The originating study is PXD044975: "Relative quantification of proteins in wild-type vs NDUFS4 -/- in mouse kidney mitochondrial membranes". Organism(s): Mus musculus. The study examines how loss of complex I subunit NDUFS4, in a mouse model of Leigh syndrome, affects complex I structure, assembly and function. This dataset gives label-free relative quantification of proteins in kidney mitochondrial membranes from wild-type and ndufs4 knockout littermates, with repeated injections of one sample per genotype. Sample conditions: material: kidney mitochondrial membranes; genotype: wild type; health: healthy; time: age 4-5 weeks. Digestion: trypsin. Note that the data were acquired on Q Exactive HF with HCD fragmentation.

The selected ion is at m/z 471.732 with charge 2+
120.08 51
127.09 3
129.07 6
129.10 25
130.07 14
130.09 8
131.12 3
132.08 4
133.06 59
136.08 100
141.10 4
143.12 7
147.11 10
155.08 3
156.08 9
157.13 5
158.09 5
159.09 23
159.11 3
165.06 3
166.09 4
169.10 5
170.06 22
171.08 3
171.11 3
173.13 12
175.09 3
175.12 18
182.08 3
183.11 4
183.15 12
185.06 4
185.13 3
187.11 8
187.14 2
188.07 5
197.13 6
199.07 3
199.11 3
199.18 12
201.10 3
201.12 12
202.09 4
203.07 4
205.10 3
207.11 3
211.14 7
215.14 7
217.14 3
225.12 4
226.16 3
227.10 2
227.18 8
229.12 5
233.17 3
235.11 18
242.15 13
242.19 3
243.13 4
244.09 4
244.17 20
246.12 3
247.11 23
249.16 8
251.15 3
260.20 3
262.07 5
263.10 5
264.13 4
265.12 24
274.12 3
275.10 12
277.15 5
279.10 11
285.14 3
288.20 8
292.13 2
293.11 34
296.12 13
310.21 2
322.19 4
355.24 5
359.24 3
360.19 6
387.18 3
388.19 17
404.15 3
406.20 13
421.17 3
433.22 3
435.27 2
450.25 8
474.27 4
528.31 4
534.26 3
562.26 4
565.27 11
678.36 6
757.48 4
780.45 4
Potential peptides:
- EYLLQYN, probability 0.75
Measured neutral mass: 941.449 Da
What each peak is: y_1 (133.06) | imm(Y) (136.08) | a_2 (265.12) | b_2-H2O (275.10) | y_2-NH3 (279.10) | b_2 (293.11) | y_2 (296.12) | internal-LLQ (355.24) | b_3-H2O (388.19) | b_3 (406.20)